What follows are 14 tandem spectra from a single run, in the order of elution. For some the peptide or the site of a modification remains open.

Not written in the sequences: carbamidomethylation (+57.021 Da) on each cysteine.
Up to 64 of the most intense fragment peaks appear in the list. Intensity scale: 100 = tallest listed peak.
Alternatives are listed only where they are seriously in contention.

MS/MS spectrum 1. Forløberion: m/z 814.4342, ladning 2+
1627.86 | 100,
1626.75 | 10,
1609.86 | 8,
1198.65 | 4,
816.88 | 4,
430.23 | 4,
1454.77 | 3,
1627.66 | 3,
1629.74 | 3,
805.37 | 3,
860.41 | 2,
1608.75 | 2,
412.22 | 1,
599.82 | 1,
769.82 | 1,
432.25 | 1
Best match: ATKEPIKNEANN(deam)GLK
P(correct): 0.55
Annotated peaks: 412.22 b_4-H2O; 430.23 b_4; 432.25 y_4; 599.82 y_11^2; 860.41 y_8; 1198.65 y_11; 1627.86 prec

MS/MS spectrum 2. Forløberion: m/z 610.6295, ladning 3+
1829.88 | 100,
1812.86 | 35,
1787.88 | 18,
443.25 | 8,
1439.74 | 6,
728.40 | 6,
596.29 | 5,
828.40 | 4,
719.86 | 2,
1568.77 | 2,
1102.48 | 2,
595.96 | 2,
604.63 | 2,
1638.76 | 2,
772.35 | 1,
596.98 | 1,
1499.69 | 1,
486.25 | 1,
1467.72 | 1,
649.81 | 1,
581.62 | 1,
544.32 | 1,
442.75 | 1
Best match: (carb)-NSEEARTDRPSQQLR
P(correct): 0.35
Annotated peaks: 442.75 y_7^2; 544.32 y_4; 604.63 prec-H2O^3; 728.40 y_6; 828.40 b_14^2; 1102.48 b_9; 1439.74 y_12-NH3; 1568.77 y_13-NH3; 1638.76 b_14-NH3; 1829.88 prec

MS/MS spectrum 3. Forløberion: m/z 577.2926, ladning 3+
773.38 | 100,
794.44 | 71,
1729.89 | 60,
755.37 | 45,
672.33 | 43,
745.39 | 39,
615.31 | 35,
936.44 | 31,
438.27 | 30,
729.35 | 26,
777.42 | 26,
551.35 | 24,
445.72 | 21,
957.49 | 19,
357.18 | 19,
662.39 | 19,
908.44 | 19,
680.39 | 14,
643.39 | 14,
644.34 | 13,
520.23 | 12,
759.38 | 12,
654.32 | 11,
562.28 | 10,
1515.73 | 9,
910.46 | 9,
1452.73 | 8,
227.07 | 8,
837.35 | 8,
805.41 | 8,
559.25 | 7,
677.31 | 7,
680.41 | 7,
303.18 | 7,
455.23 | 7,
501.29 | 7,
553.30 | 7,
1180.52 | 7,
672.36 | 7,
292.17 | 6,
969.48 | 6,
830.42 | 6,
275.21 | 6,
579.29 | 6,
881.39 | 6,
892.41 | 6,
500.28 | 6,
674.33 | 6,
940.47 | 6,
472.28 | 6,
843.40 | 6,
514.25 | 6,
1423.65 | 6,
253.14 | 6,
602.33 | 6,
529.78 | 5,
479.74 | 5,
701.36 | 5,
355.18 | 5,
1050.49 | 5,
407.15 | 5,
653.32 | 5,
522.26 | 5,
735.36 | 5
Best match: TLREN(deam)GTYNEIYKK
P(correct): 0.90
Mods: deamidation on N5
Precursor error: -7.1 ppm
Annotated peaks: 275.21 y_2; 292.17 int. YK; 357.18 int. NEI; 438.27 y_3; 472.28 a_4; 500.28 b_4; 529.78 y_8^2; 551.35 y_4; 615.31 b_5; 644.34 a_6; 654.32 b_6-H2O; 662.39 y_5-H2O; 672.33 b_6; 680.39 y_5; 745.39 a_7; 755.37 b_7-H2O; 773.38 b_7; 777.42 y_6-NH3; 794.44 y_6; 908.44 a_8; 936.44 b_8; 940.47 y_7-NH3; 957.49 y_7; 1050.49 b_9; 1515.73 y_12

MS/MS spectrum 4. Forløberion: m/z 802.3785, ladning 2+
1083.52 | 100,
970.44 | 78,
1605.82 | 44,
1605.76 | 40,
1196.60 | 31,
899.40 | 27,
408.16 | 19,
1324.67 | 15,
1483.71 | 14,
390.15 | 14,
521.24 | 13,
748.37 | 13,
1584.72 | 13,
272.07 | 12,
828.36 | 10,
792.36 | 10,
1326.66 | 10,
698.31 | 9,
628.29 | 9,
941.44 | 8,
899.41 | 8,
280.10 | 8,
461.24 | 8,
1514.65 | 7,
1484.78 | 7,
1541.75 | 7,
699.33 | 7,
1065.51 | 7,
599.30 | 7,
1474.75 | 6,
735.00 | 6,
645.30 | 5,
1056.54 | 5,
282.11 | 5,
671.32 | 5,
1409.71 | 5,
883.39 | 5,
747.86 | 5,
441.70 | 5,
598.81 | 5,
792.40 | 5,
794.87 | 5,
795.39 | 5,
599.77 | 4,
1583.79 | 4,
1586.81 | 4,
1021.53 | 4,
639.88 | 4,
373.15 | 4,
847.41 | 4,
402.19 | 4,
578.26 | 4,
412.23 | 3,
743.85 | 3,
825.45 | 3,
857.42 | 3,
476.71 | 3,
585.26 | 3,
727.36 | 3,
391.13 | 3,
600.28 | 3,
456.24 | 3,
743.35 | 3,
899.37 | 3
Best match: AAGHYQAEAALLQCT
P(correct): 0.99
Mods: only the fixed ones
Precursor error: -2.2 ppm
Annotated peaks: 280.10 y_2; 390.15 y_3-H2O; 391.13 y_3-NH3; 408.16 y_3; 441.70 b_9-NH3^2; 476.71 b_10-H2O^2; 521.24 y_4; 598.81 b_12^2; 599.30 b_12^2 M+1; 628.29 b_6; 699.33 b_7; 828.36 b_8; 899.40 b_9; 970.44 b_10; 1065.51 b_11-H2O; 1083.52 b_11; 1196.60 b_12; 1324.67 b_13

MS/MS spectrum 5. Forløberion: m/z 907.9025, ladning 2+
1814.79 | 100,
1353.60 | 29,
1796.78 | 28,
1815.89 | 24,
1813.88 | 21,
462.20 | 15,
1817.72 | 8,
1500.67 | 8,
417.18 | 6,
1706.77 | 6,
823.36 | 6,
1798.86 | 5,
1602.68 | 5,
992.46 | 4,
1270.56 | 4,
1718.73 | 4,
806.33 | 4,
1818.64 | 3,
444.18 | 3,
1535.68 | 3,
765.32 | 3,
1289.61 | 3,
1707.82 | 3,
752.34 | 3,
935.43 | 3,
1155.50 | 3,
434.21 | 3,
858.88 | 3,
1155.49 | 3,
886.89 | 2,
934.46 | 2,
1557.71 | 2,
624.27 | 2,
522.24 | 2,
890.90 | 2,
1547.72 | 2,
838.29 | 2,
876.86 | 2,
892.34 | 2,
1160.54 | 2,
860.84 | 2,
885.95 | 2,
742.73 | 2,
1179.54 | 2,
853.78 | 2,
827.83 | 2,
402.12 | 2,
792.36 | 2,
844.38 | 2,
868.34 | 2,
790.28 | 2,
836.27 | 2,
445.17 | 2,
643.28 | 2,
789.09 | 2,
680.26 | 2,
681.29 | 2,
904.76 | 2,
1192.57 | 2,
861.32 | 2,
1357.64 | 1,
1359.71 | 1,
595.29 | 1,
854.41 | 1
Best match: QEGFPTYGGLEGGAM(ox)ER
P(correct): 0.99
Mods: oxidation on M15
Precursor error: -2.0 ppm
Annotated peaks: 434.21 a_4; 444.18 b_4-H2O; 445.17 b_4-NH3; 462.20 b_4; 522.24 y_4; 643.28 b_6-NH3; 765.32 y_7; 806.33 b_7-NH3; 823.36 b_7; 935.43 y_9; 992.46 y_10; 1155.50 y_11; 1179.54 b_11; 1192.57 y_12-CH4SO; 1289.61 y_13-CH4SO; 1353.60 y_13; 1500.67 y_14; 1557.71 y_15; 1814.79 prec

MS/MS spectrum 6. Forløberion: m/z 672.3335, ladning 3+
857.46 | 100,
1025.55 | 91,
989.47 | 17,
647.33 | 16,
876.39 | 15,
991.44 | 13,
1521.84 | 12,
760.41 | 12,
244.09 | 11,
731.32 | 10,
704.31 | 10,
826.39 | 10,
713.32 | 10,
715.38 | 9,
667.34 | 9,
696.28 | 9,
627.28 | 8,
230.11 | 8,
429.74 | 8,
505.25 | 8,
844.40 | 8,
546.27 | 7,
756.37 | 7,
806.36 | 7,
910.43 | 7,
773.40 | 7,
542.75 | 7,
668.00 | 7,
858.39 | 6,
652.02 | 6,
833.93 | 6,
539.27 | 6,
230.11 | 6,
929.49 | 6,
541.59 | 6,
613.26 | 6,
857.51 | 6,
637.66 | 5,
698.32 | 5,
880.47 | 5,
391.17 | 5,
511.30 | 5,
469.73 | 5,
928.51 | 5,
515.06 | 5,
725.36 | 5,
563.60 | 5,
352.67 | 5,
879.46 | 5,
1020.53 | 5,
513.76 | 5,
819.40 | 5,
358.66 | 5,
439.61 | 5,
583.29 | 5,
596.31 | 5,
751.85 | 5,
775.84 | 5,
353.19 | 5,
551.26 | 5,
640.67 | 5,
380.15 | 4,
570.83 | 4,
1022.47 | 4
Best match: PPEKLNFAEIATYNDHR
P(correct): 0.60
Annotated peaks: 505.25 b_9-NH3^2; 513.76 b_9^2; 704.31 y_5; 858.39 y_7-H2O; 876.39 y_7; 989.47 y_8

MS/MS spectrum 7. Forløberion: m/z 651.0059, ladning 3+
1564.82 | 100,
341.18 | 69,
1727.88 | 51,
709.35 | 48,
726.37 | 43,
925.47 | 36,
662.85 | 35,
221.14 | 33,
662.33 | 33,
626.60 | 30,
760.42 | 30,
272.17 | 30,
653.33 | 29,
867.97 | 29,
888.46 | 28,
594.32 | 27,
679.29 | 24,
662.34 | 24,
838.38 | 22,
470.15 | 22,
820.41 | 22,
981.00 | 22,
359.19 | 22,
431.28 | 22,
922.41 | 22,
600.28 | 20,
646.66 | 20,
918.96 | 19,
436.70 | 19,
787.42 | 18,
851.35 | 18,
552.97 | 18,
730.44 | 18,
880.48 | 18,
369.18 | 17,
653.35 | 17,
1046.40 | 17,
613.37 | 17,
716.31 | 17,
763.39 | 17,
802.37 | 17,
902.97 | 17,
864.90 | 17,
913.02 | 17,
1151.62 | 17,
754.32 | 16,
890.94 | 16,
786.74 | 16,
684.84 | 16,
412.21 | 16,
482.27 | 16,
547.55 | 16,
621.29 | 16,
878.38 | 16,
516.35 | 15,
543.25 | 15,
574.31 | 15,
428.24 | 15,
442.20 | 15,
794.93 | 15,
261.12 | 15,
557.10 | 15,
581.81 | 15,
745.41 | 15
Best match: ESGIIQGDLIAKHWAANQ
P(correct): 0.80
Annotated peaks: 261.12 y_2; 369.18 b_4-H2O; 653.35 y_12-H2O^2; 662.34 y_12^2; 726.37 y_13^2; 867.97 y_16^2; 902.97 b_17^2; 925.47 y_8; 1151.62 y_10; 1564.82 y_14

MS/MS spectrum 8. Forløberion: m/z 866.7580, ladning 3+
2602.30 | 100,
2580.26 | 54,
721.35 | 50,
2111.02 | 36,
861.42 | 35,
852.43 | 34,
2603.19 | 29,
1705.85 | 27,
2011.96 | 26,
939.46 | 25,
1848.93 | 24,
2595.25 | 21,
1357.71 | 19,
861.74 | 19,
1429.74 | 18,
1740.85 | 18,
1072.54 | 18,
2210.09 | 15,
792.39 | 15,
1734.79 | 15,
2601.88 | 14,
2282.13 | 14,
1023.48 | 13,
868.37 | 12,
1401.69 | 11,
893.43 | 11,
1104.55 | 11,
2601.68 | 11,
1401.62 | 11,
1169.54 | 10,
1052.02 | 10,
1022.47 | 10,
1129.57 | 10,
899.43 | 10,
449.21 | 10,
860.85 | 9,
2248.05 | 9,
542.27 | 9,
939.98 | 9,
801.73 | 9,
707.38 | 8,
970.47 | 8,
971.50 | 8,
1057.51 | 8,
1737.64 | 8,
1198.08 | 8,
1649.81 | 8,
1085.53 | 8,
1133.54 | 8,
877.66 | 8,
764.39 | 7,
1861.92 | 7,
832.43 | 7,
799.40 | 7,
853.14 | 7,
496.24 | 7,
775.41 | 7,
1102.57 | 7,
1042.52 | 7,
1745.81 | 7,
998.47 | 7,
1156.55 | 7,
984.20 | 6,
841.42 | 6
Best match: (carb)-LLTWREETGKTAFETAPQYEGK
P(correct): 0.75
Annotated peaks: 496.24 y_4; 721.35 y_6; 792.39 y_7; 893.43 y_8; 939.46 b_16^2; 971.50 b_7; 1022.47 y_9; 1052.02 b_18^2; 1072.54 b_8; 1129.57 b_9; 1133.54 b_19^2; 1156.55 y_20-NH3^2; 1169.54 y_10; 1198.08 b_20^2; 1429.74 b_12; 1705.85 b_14

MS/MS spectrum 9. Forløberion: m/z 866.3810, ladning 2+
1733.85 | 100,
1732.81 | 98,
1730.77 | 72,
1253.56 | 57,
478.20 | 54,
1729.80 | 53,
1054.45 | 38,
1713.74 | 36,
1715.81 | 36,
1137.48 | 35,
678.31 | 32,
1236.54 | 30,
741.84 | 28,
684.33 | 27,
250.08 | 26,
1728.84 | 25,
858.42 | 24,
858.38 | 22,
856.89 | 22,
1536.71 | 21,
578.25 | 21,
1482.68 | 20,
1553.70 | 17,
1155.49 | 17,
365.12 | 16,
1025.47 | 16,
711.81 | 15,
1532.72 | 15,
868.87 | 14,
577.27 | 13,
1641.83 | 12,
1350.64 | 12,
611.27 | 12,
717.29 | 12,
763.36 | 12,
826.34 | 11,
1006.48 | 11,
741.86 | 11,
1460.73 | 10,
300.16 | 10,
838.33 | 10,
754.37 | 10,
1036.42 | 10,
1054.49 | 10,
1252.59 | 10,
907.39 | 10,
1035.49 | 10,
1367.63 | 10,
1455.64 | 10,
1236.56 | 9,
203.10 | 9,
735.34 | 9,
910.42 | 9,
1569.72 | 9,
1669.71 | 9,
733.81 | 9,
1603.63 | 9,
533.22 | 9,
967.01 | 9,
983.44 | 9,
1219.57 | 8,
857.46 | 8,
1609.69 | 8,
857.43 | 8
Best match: TEFDKDNGFTVLDAC
P(correct): 0.99
Mods: only the fixed ones
Precursor error: +1.0 ppm
Annotated peaks: 203.10 a_2; 250.08 y_2; 300.16 int. LDA; 365.12 y_3; 478.20 y_4; 577.27 y_5; 578.25 b_10^2; 611.27 y_11-H2O^2; 678.31 y_6; 684.33 b_12^2; 741.84 b_13^2; 907.39 b_8; 1036.42 b_9-H2O; 1054.45 b_9; 1137.48 b_10-H2O; 1155.49 b_10; 1236.56 b_11-H2O; 1350.64 b_12-NH3; 1367.63 b_12; 1482.68 b_13; 1536.71 b_14-NH3; 1553.70 b_14

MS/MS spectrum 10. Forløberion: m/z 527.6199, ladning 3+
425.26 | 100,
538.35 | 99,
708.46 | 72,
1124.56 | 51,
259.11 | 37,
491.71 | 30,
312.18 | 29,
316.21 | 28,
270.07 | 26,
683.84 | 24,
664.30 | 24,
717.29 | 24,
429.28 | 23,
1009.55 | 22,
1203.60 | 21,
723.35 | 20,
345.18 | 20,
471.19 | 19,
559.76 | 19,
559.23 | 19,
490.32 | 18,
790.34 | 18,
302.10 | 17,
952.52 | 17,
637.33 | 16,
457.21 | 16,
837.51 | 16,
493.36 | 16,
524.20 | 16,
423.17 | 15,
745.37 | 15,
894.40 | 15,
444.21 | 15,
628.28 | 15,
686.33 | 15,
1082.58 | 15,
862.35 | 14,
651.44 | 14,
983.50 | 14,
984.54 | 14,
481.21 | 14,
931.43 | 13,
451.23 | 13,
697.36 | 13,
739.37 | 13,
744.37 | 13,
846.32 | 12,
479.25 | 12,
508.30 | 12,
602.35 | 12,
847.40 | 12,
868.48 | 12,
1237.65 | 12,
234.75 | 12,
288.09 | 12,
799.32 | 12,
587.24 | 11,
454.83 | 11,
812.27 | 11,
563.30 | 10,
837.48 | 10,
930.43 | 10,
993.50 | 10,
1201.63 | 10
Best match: IT(-h2o)FIDGDEGILLHR
P(correct): 0.85
Mods: dehydration on T2
Precursor error: +1.3 ppm
Annotated peaks: 302.10 int. GDE; 312.18 y_2; 316.21 a_3; 425.26 y_3; 538.35 y_4; 651.44 y_5; 708.46 y_6; 744.37 b_7; 837.51 y_7; 930.43 b_9; 952.52 y_8; 1009.55 y_9; 1124.56 y_10; 1237.65 y_11

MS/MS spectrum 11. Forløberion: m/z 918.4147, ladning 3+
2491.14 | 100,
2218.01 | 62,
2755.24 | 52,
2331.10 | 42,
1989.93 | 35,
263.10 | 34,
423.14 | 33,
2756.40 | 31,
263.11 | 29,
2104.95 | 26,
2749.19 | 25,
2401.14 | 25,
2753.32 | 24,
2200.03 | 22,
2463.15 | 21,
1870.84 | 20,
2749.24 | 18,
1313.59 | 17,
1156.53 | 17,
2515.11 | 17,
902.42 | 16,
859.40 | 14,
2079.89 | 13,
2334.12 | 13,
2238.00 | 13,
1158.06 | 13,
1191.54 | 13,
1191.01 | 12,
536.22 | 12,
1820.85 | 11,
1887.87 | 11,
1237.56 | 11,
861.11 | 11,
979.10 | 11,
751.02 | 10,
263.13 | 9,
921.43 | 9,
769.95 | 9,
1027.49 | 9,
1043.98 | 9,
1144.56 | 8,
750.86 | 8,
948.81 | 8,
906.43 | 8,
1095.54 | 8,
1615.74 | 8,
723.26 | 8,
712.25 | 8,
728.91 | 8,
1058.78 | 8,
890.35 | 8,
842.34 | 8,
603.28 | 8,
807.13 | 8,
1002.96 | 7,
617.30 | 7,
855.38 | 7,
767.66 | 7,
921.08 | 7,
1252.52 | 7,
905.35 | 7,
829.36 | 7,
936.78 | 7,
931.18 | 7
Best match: SVDPSRPVQYEGGGADTTATDIICPM(ox)
P(correct): 0.85
Mods: oxidation on M26
Precursor error: -3.5 ppm
Annotated peaks: 263.10 y_2; 423.14 y_3; 536.22 y_4; 750.86 b_15^2; 1043.98 b_21-H2O^2; 1237.56 b_24-NH3^2; 1615.74 b_16; 1870.84 b_19-H2O; 1989.93 b_20; 2104.95 b_21; 2200.03 b_22-H2O; 2218.01 b_22; 2331.10 b_23; 2463.15 a_24; 2491.14 b_24

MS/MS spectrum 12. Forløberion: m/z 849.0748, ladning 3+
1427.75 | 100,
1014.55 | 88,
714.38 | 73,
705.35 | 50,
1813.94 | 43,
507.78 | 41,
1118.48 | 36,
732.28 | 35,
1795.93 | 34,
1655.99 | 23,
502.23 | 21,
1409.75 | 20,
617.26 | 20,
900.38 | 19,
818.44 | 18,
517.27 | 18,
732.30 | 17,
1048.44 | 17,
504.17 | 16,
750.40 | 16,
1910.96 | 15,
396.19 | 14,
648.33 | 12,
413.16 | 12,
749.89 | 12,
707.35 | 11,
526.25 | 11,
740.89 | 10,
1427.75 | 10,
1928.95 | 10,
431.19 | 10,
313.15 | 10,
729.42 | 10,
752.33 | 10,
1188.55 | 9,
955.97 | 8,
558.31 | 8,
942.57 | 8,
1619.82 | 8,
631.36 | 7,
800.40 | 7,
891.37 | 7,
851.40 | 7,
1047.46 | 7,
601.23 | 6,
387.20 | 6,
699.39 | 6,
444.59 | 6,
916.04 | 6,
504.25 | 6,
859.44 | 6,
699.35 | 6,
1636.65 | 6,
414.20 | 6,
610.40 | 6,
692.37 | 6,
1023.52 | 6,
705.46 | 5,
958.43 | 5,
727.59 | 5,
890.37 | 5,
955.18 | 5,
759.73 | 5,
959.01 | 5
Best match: DIDCLDPAFAPGTGTPVIGGLTSDR
P(correct): 0.90
Mods: only the fixed ones
Precursor error: -5.5 ppm
Annotated peaks: 387.20 int. PAFA; 414.20 int. PGTGT; 431.19 int. DPAF; 502.23 int. IDCL; 504.17 b_4; 507.78 y_10^2; 558.31 y_11^2; 617.26 b_5; 648.33 y_6; 705.35 y_7; 714.38 y_15^2; 732.28 b_6; 740.89 y_16-H2O^2; 749.89 y_16^2; 750.40 y_16^2 M+1; 818.44 y_8; 900.38 b_8; 955.97 y_20-H2O^2; 1014.55 y_10; 1047.46 b_9; 1118.48 b_10; 1409.75 y_15-H2O; 1427.75 y_15; 1795.93 y_19-H2O; 1813.94 y_19; 1910.96 y_20-H2O; 1928.95 y_20

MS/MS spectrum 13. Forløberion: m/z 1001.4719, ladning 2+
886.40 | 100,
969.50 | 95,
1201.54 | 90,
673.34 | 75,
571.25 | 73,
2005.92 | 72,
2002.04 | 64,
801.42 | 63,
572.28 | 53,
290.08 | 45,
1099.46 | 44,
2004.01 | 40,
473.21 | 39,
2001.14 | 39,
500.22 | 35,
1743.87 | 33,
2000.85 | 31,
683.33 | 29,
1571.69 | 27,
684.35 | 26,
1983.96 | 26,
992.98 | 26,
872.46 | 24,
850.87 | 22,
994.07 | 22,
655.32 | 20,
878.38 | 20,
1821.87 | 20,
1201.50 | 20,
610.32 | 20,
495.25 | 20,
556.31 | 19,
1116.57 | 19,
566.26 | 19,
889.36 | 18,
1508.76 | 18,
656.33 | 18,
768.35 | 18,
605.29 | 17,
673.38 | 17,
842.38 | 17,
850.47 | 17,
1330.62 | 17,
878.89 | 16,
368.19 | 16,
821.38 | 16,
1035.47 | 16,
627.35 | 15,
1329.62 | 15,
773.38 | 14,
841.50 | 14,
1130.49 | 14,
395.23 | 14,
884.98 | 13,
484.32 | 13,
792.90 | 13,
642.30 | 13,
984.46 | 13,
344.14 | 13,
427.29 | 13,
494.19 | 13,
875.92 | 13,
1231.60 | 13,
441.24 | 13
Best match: VNVAGMTPDNMAPLCEAIV
P(correct): 0.90
Mods: only the fixed ones
Precursor error: -3.8 ppm
Annotated peaks: 441.24 b_5; 500.22 int. PLCE; 571.25 int. PLCEA; 572.28 b_6; 655.32 b_7-H2O; 673.34 b_7; 801.42 y_7; 872.46 y_8; 1130.49 b_11; 1201.54 b_12; 1329.62 y_12; 1330.62 y_12 M+1; 1571.69 b_15

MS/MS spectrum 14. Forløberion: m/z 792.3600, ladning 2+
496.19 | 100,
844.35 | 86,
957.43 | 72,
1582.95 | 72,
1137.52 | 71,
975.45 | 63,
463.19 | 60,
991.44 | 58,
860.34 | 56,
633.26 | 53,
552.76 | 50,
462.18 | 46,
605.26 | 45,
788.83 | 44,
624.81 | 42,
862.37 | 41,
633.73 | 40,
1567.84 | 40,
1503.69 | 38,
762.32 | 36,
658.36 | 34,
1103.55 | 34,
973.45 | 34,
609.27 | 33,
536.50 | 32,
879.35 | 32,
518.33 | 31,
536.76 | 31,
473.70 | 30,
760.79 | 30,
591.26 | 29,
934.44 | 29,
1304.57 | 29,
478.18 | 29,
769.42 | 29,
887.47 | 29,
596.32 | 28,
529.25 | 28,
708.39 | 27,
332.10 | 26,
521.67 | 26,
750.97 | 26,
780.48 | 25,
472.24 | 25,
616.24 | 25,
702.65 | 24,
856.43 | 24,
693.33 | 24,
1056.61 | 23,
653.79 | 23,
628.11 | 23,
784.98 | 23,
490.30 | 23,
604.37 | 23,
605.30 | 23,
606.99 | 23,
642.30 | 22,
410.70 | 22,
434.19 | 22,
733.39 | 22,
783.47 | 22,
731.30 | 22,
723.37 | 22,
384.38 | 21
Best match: SDLMGEQTILCGM(ox)L
P(correct): 0.85
Mods: oxidation on M13
Precursor error: +0.8 ppm
Annotated peaks: 472.24 int. EQTI; 478.18 y_4-H2O; 496.19 y_4; 605.26 a_6; 609.27 y_5; 633.26 b_6; 844.35 b_8-H2O; 862.37 b_8; 934.44 y_8-NH3; 957.43 b_9-H2O; 975.45 b_9; 1137.52 y_10

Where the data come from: Species in the dataset: Saccharomyces cerevisiae and Escherichia coli str. K-12 substr. W3110. Sample conditions: extract: newly synthesised protein eluate (amino acid-blocked streptavidin beads). Protease for the digest: trypsin. The data come from Bruker Daltonics timsTOF series.